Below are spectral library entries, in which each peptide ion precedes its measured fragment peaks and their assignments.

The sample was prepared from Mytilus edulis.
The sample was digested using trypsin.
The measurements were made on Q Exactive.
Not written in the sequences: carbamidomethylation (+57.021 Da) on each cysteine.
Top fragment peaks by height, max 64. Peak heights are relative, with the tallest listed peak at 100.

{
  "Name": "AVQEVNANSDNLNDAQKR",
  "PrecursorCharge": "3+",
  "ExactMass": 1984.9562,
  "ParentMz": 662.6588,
  "mz_values": [143.117,147.112,171.112,175.118,186.087,201.123,212.101,214.118,228.133,230.113,240.097,240.133,241.081,250.117,258.107,299.170,303.212,310.174,312.154,325.149,339.165,340.150,357.176,381.211,428.214,431.271,502.308,525.227,580.784,617.339,637.806,638.295,654.333,664.812,673.325,678.315,713.318,714.353,718.331,721.833,730.344,731.376,779.880,835.394,835.893,844.460,845.445,899.427,899.916,924.474,941.474,942.486,958.503,1056.504,1065.555,1073.533,1160.559,1194.594,1195.593,1257.567,1258.588,1274.600,1345.630,1459.678],
  "intensity_values": [63,18,33,33,21,11,11,19,13,17,27,27,19,11,39,32,14,15,11,14,12,13,21,21,24,16,75,21,16,37,26,19,11,13,21,12,13,18,11,18,38,100,17,11,13,38,15,13,21,12,15,19,63,14,24,40,66,12,20,23,11,54,24,21],
  "ann": ["a2","","b2","y1","int NA","","","int VN","int VQ","int QE-CO","int QE-H2O","","","","int QE","b3","y2","","","","int VQE-H2O","","int VQE","","b4","y3","y4","","y10(2+)","y5","y11(2+)","","","y12-NH3(2+)","y12(2+)","","","y6-NH3","","y13-NH3(2+)","y13(2+)","y6","y14(2+)","y15-H2O(2+)","y15-NH3(2+)","y7","","y16-H2O(2+)","y16-NH3(2+)","","y8-NH3","","y8","y9-NH3","","y9","y10","","","y11-NH3","","y11","y12","y13"]
}
Match confidence: confident, 99%